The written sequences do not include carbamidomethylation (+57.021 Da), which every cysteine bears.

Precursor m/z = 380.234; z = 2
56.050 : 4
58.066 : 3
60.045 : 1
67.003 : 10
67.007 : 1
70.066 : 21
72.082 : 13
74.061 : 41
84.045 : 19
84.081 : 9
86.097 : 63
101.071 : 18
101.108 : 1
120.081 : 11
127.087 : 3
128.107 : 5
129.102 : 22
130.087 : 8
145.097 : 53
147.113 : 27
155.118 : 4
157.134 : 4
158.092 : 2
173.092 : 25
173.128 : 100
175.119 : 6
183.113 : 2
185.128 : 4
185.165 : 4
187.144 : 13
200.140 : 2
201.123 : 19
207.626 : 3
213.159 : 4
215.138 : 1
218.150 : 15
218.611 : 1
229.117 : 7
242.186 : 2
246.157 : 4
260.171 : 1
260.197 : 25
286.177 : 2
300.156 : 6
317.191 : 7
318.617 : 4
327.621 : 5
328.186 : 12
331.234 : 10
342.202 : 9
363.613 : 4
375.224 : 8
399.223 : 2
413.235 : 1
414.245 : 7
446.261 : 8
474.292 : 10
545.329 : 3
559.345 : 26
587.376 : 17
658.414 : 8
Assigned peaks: 147.11 y1, 260.20 y2, 375.22 y3, 474.29 y4, 587.38 y5, 658.41 y6, 173.09 b2, 286.18 b3, 129.10 y1-18, 130.09 y1-17, 242.19 y2-18, 74.06 a1, 145.10 a2, 157.13 AI-28 internal, 185.13 AI internal, 185.17 IV-28 internal, 201.12 DL-28 internal, 213.16 IV internal, 229.12 DL internal, 328.19 IVD internal, 399.22 AIVD internal, 72.08 immonium V, 84.08 immonium K-17, 86.10 immonium L/I, 101.11 immonium K
Rank 1: TAIVDLK (0.99)
Modifications: none
Chemical formula: C34H62N8O11
Intensity explained: 54%
Bond coverage: 6 of 6
Protein match: Parvulin-like PPIase (CCNA_01759, A0A0H3C8Y4)
Residues: 309-315
Precursor neutral mass: 758.453 Da
Stretches of unproven order: none

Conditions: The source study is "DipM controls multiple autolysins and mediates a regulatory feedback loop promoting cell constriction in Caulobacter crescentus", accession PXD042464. The sample under study is from Caulobacter vibrioides. Experimental condition: strain: NA1000 derivative; material: cells; extract: anti-FLAG co-immunoprecipitation after formaldehyde crosslinking. Proteolysis: trypsin. The measurements used Q Exactive Plus as the mass spectrometer and HCD for fragmentation.